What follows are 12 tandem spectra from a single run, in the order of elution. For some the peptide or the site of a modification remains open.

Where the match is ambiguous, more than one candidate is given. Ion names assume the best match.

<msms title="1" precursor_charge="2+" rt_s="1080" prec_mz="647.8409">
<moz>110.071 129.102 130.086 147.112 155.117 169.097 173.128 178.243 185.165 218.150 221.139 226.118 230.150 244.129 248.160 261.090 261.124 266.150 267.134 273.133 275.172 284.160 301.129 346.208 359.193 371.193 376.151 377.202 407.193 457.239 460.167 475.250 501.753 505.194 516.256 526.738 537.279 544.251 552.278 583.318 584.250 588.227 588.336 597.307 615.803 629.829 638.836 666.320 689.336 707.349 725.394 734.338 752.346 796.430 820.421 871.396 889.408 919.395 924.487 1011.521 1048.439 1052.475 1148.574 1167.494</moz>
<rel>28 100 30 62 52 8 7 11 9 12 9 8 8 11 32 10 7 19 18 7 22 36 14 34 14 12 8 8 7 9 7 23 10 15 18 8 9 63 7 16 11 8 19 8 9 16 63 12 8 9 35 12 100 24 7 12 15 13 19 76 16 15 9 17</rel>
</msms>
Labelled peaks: y1 at 147.112 | y2 at 218.150 | y3 at 275.172 | y4 at 346.208 | y5 at 475.250 | y6 at 588.336 | y7 at 725.394 | y8 at 796.430 | y9 at 924.487 | y10 at 1011.521 | b2 at 284.160 | b3 at 371.193 | b6 at 707.349 | b11 at 1148.574 | y1-H2O at 129.102 | y1-NH3 at 130.086 | y5-H2O at 457.239 | b2-H2O at 266.150 | b2-NH3 at 267.134 | b5-H2O at 552.278 | b6-H2O at 689.336 | b9-H2O^2 at 501.753 | precursor-H2O^2 at 638.836 | immonium H at 110.071
Potential peptides:
1) [Delta:H(2)C(2)]-EKSQAHIEAGAK	very low, 30%

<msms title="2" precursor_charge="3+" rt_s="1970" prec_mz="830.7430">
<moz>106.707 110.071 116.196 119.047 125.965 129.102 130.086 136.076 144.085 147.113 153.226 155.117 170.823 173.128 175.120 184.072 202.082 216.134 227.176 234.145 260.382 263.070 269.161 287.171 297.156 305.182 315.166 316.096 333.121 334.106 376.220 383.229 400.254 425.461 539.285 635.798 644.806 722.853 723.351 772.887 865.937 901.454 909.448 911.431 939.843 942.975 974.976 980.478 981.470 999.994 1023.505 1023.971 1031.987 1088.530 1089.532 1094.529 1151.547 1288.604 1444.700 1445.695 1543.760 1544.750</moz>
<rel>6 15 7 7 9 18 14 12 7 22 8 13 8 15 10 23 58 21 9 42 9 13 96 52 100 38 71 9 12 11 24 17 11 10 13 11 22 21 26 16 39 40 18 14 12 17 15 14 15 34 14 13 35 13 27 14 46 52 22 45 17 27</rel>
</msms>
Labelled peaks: no ion series assigned
Potential peptides: unidentified

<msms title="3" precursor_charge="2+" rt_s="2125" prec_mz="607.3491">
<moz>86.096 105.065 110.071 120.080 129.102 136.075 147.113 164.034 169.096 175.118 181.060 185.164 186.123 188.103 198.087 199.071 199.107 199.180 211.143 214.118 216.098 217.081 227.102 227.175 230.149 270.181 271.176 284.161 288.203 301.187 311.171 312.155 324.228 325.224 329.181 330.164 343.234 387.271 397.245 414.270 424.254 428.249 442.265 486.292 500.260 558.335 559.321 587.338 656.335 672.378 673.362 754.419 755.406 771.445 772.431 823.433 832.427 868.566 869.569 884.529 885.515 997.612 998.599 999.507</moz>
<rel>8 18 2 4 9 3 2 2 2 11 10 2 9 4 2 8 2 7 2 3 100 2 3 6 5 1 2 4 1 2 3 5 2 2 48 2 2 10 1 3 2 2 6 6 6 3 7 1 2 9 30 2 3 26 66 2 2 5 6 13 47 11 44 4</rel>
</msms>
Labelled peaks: y1 at 175.118 | y2 at 288.203 | y3 at 387.271 | y5 at 559.321 | y6 at 673.362 | y7 at 772.431 | y8 at 885.515 | y9 at 998.599 | b2 at 216.098 | b3 at 329.181 | b4 at 442.265 | y2-NH3 at 271.176 | y6-NH3 at 656.335 | y7-NH3 at 755.406 | b2-H2O at 198.087 | b2-NH3 at 199.071 | b3-H2O at 311.171 | b3-NH3 at 312.155 | b4-H2O at 424.254 | a2 at 188.103 | a3 at 301.187 | a4 at 414.270 | VN-CO internal at 186.123 | LI-CO internal at 199.180 | VN internal at 214.118 | LI internal at 227.175 | immonium L/I at 86.096
Potential peptides:
1) SQLIVNGN[Deamidated]VIR	low, 55%
2) SQLIVN[Deamidated]GNVIR	low, 45%
The fragments leave the site open.

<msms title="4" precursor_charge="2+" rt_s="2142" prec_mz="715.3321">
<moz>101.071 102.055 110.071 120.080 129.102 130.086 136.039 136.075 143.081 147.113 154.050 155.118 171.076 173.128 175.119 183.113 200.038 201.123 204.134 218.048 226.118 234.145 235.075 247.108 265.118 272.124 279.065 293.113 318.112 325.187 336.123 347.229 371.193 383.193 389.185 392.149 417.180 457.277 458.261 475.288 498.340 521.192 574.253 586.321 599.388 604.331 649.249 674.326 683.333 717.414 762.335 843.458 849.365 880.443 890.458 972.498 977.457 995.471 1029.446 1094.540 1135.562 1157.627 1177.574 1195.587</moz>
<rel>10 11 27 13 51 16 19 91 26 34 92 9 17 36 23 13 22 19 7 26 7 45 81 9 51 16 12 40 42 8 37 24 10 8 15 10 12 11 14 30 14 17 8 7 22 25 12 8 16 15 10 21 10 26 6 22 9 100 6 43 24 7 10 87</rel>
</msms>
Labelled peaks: y1 at 147.113 | y2 at 234.145 | y3 at 347.229 | y4 at 475.288 | y5 at 604.331 | y6 at 717.414 | y7 at 880.443 | y8 at 995.471 | y9 at 1094.540 | y10 at 1195.587 | b2 at 235.075 | b3 at 336.123 | y1-H2O at 129.102 | y1-NH3 at 130.086 | y4-H2O at 457.277 | y4-NH3 at 458.261 | y5-H2O at 586.321 | y8-H2O at 977.457 | y10-H2O at 1177.574 | b2-CH4SO at 171.076 | b3-CH4SO at 272.124 | b3-H2O at 318.112 | b4-CH4SO at 371.193 | b4-H2O at 417.180 | b6-CH4SO at 649.249 | b7-CH4SO at 762.335 | precursor-CH4SO^2 at 683.333 | TV-CO internal at 173.128 | TV-H2O internal at 183.113 | TV internal at 201.123 | DM[Dioxidation] internal at 279.065 | DM[Dioxidation]L internal at 392.149 | DM[Dioxidation]LE internal at 521.192 | immonium Q at 101.071 | immonium E at 102.055
Potential peptides:
1) SM[Oxidation]TVDM[Dioxidation]LEQLSK	fairly high, 90%
Elemental formula: C57H100N14O24S2 | Order not shown by the fragments: S1-M2

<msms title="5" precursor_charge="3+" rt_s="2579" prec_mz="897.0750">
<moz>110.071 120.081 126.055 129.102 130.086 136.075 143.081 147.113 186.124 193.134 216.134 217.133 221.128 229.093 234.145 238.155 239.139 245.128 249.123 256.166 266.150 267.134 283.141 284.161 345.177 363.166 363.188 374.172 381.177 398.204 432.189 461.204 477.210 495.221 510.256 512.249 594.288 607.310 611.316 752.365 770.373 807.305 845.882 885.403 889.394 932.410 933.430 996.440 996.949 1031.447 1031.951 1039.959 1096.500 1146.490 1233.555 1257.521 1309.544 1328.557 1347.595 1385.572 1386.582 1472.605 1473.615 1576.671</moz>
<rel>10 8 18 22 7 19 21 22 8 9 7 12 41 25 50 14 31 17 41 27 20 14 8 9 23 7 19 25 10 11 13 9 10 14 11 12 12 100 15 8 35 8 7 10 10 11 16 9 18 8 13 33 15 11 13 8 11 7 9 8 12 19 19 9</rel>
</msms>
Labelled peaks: y1 at 147.113 | y2 at 234.145 | y3 at 363.188 | y4 at 510.256 | y5 at 607.310 | y6 at 770.373 | y7 at 933.430 | y8 at 1096.500 | y9 at 1233.555 | y10 at 1347.595 | y12 at 1576.671 | y15^2 at 932.410 | y17^2 at 996.440 | y18^2 at 1039.959 | b2 at 284.161 | b3 at 398.204 | b4 at 512.249 | b5 at 611.316 | y1-H2O at 129.102 | y1-NH3 at 130.086 | y2-H2O at 216.134 | y3-H2O at 345.177 | y6-H2O at 752.365 | y18-NH3^2 at 1031.447 | b2-H2O at 266.150 | b2-NH3 at 267.134 | b3-NH3 at 381.177 | b4-NH3 at 495.221 | b5-NH3 at 594.288 | a1 at 143.081 | a2 at 256.166 | PF-CO internal at 217.133 | NN internal at 229.093 | PF internal at 245.128 | PFE internal at 374.172 | PFES internal at 461.204 | immonium H at 110.071 | immonium F at 120.081 | immonium Y at 136.075 | y17^2 isotope at 996.949 | y18-NH3^2 isotope at 1031.951
Potential peptides:
1) [Acetyl]-QLNNVSGASSLNDNHYYYPFESK	low, 55%

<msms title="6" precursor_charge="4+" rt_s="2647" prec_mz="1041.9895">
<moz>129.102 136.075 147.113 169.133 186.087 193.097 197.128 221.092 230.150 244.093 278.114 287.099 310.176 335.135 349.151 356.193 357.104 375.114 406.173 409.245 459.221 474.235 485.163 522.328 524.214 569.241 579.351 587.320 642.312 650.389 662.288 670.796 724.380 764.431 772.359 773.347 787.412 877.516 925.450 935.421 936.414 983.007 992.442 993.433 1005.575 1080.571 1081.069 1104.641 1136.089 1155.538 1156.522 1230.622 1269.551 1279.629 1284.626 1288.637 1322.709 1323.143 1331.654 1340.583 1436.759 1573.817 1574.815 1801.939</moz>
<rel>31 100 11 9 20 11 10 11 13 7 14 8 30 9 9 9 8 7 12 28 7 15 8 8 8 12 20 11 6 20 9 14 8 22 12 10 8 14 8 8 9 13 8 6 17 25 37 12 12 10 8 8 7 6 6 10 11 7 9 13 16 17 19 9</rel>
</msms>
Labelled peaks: y1 at 147.113 | y2 at 310.176 | y3 at 409.245 | y4 at 522.328 | y5 at 579.351 | y6 at 650.389 | y7 at 764.431 | y8 at 877.516 | y9 at 1005.575 | y10 at 1104.641 | y12 at 1322.709 | y13 at 1436.759 | y14 at 1573.817 | y14^2 at 787.412 | y19^2 at 1080.571 | y22^2 at 1230.622 | y24^2 at 1331.654 | b2 at 230.150 | b4 at 459.221 | b8 at 772.359 | b9 at 935.421 | b10 at 992.442 | b12 at 1269.551 | b13 at 1340.583 | b13^2 at 670.796 | y1-H2O at 129.102 | y20-NH3^2 at 1136.089 | y23-NH3^2 at 1279.629 | y24-NH3^2 at 1323.143 | b13-NH3^2 at 662.288 | PV-CO internal at 169.133 | GQ internal at 186.087 | YG-CO internal at 193.097 | PV internal at 197.128 | YG internal at 221.092 | DQ internal at 244.093 | YN internal at 278.114 | NDG internal at 287.099 | GYN internal at 335.135 | GQY internal at 349.151 | QLN internal at 356.193 | SN[Deamidated]GD internal at 375.114 | GQYG internal at 406.173 | PVYN internal at 474.235 | PVYNI internal at 587.320 | PVYNIH internal at 724.380 | immonium Y at 136.075 | y19^2 isotope at 1081.069 | y14 isotope at 1574.815
Potential peptides:
1) TKNDGAGQYGYNAYSN[Deamidated]GDQPVYNIHNSMVQLNAGIVYK	medium, 75%
2) TKNDGAGQYGYNAYSNGDQPVYN[Deamidated]IHNSMVQLNAGIVYK	very low, 20%
The fragments leave the site open.

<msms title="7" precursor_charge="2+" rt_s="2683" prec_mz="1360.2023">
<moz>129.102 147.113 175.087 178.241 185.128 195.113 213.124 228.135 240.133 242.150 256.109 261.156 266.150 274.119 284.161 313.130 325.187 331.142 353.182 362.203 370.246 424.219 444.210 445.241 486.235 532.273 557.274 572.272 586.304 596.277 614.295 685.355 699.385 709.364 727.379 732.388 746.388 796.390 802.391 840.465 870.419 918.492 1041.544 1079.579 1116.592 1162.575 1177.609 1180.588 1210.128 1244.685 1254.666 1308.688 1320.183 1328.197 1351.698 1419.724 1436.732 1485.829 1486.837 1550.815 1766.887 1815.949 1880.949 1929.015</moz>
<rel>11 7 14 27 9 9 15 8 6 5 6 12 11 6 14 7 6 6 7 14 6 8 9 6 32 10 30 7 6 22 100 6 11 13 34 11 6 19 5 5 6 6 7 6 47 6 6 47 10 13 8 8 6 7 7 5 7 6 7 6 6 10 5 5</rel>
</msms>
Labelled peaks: y1 at 147.113 | y2 at 261.156 | y3 at 362.203 | y5 at 596.277 | y6 at 709.364 | y7 at 796.390 | y11 at 1180.588 | y12 at 1308.688 | y13 at 1436.732 | b4 at 486.235 | b5 at 557.274 | b6 at 614.295 | b7 at 727.379 | b8 at 840.465 | b10 at 1041.544 | y1-H2O at 129.102 | y4-CH4SO at 445.241 | y5-CH4SO at 532.273 | y7-CH4SO at 732.388 | y9-CH4SO at 918.492 | y11-CH4SO at 1116.592 | y11-H2O at 1162.575 | y12-CH4SO at 1244.685 | y13-NH3 at 1419.724 | y14-CH4SO at 1485.829 | y17-CH4SO at 1815.949 | a6 at 586.304 | a7 at 699.385 | precursor-NH3^2 at 1351.698 | IN internal at 228.135 | LQ internal at 242.150 | LQK internal at 370.246 | INSE internal at 444.210 | y14-CH4SO isotope at 1486.837
Potential peptides:
1) [Acetyl]-VSAWAGIINSELQKPTSVSLSM[Oxidation]TNK	fairly high, 90%
Elemental formula: C118H195N31O40S | Order not shown by the fragments: V1-W4, N9-S10, E11-L12, P15-V18, S21-M22

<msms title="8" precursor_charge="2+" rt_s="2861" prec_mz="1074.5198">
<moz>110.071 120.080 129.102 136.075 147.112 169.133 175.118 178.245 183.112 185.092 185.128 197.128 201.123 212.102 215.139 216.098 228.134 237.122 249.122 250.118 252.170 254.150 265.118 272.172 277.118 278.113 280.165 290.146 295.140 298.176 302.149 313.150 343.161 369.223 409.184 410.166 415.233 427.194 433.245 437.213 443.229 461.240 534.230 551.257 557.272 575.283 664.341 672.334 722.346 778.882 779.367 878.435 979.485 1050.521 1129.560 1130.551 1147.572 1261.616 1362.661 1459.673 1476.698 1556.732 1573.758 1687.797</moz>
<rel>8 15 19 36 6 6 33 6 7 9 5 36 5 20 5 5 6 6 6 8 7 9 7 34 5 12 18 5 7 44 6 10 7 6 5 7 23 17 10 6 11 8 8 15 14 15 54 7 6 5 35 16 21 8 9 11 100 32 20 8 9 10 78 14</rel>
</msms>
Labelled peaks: y1 at 175.118 | y2 at 290.146 | y3 at 437.213 | y4 at 551.257 | y5 at 664.341 | y6 at 779.367 | y7 at 878.435 | y8 at 979.485 | y9 at 1050.521 | y10 at 1147.572 | y11 at 1261.616 | y12 at 1362.661 | y13 at 1476.698 | y14 at 1573.758 | y15 at 1687.797 | b2 at 197.128 | b3 at 298.176 | b4 at 461.240 | b5 at 575.283 | b6 at 672.334 | y4-NH3 at 534.230 | y10-H2O at 1129.560 | y10-NH3 at 1130.551 | y13-NH3 at 1459.673 | y14-NH3 at 1556.732 | b3-H2O at 280.165 | b4-H2O at 443.229 | b5-H2O at 557.272 | a2 at 169.133 | a4 at 433.245 | TV-H2O internal at 183.112 | TV internal at 201.123 | NP internal at 212.102 | NT internal at 216.098 | LN internal at 228.134 | TY-CO internal at 237.122 | YN-CO internal at 250.118 | TY internal at 265.118 | YN internal at 278.113 | PNT-H2O internal at 295.140 | PNT internal at 313.150 | DLN internal at 343.161 | NPNT internal at 427.194 | immonium F at 120.080 | immonium Y at 136.075
Potential peptides:
1) [Delta:H(2)C(2)]-IGTYNPNTNPATVDLNFDR	fairly high, 85%
Order not shown by the fragments: I1-G2

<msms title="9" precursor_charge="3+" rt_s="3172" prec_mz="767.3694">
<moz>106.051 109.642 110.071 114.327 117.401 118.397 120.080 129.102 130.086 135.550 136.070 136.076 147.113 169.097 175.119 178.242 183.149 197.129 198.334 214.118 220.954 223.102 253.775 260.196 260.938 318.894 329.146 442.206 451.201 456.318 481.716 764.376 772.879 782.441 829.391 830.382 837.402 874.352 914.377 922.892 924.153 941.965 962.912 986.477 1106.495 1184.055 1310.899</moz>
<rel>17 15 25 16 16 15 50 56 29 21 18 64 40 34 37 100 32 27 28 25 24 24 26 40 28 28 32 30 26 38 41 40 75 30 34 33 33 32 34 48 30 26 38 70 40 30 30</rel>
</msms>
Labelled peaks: y1 at 147.113 | y2 at 260.196 | y4 at 456.318 | y13^2 at 772.879 | y14^2 at 837.402 | y17^2 at 986.477 | b2 at 214.118 | b3 at 329.146 | y1-H2O at 129.102 | y1-NH3 at 130.086 | y16-H2O^2 at 941.965 | immonium F at 120.080 | immonium Y at 136.076
Potential peptides:
1) VNDANIEPVFFAYPDNPVLK with a calcium ion in place of two protons (+37.947 Da) (unlocalised)	low, 40%

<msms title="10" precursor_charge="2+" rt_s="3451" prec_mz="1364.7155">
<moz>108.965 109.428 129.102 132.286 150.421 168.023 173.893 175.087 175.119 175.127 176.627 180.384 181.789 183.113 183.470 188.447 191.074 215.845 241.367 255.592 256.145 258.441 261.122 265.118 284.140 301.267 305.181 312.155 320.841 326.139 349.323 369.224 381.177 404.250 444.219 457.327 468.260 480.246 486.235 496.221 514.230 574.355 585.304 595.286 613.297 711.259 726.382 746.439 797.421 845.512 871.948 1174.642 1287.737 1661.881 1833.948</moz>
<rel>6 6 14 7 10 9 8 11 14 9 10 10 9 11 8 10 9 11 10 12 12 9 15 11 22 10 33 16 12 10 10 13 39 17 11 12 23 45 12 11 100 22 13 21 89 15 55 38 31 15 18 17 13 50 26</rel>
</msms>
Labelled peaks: y3 at 305.181 | y4 at 404.250 | y6 at 574.355 | y8 at 746.439 | y9 at 845.512 | y12 at 1174.642 | y13 at 1287.737 | y16 at 1661.881 | b4 at 514.230 | b5 at 613.297 | b6 at 726.382 | b7 at 797.421 | y1-H2O at 129.102 | b4-H2O at 496.221 | b5-H2O at 595.286 | a4 at 486.235 | a5 at 585.304 | PY internal at 261.122
Potential peptides:
1) [Acetyl]-VGEWVIAVGNPYNLNNTVTAGIVSAK	very low, 35%

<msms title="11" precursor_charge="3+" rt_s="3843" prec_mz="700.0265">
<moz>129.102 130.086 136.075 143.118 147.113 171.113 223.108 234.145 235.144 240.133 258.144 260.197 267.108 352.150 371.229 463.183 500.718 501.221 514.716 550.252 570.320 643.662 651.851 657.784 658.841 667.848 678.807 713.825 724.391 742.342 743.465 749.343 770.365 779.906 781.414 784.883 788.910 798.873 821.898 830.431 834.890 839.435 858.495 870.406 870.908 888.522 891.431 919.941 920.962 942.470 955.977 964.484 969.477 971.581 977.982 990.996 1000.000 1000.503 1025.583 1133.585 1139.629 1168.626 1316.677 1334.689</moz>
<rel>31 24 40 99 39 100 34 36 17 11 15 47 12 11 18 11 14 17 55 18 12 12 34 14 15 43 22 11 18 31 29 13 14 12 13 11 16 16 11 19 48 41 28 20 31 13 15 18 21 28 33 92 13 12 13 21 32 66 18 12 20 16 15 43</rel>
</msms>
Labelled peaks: y1 at 147.113 | y2 at 260.197 | y6 at 743.465 | y7 at 858.495 | y8 at 971.581 | y11 at 1334.689 | y11^2 at 667.848 | y12^2 at 724.391 | y13^2 at 788.910 | y14^2 at 839.435 | y15^2 at 920.962 | y16^2 at 964.484 | y17^2 at 1000.000 | b2 at 171.113 | b3 at 258.144 | y1-H2O at 129.102 | y1-NH3 at 130.086 | y3-H2O at 371.229 | y11-H2O at 1316.677 | y11-H2O^2 at 658.841 | y13-H2O^2 at 779.906 | y14-H2O^2 at 830.431 | y16-NH3^2 at 955.977 | y17-H2O^2 at 990.996 | b3-H2O at 240.133 | a2 at 143.118 | SYT internal at 352.150 | immonium Y at 136.075 | y17^2 isotope at 1000.503
Potential peptides:
1) VASYTEIPEVIDQLLEIK with a calcium ion in place of two protons (+37.947 Da) (unlocalised)	fairly high, 90%

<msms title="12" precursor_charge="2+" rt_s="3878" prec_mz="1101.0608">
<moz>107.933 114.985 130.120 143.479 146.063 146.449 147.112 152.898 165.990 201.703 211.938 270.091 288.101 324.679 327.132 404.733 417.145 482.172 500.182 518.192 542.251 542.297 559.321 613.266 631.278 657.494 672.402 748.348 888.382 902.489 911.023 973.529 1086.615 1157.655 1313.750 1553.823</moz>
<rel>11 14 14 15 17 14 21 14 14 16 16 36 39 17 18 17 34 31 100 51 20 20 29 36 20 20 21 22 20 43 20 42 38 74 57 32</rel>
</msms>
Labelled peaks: y1 at 147.112 | y5 at 559.321 | y6 at 672.402 | y8 at 902.489 | y9 at 973.529 | y10 at 1086.615 | y11 at 1157.655 | y13 at 1313.750 | b2 at 288.101 | b3 at 417.145 | b4 at 518.192 | b5 at 631.278 | b7 at 888.382 | y5-NH3 at 542.297 | y15-NH3 at 1553.823 | b2-H2O at 270.091 | b4-H2O at 500.182 | b5-H2O at 613.266 | a1 at 146.063
Potential peptides:
1) [Delta:H(2)C(2)]-M[Oxidation]NETLQEGVALATEINNALK	fairly high, 90%
Order not shown by the fragments: M1-N2, Q6-E7, G8-V9, T13-E14, N16-L19

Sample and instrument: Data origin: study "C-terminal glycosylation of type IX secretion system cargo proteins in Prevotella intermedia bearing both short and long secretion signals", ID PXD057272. The sample originates from Prevotella intermedia ATCC 25611 = DSM 20706. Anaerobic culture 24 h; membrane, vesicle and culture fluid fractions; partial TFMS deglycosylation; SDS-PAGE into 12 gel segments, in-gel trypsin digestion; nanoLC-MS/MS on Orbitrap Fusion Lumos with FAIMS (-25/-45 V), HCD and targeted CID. Sample conditions: strain: ATCC 25611; medium: brain-heart infusion and tryptic soy broth with hemin, vitamin K and cysteine; time: 24 h growth. Protein cleavage by trypsin. The mass spectrometer was Orbitrap Fusion Lumos.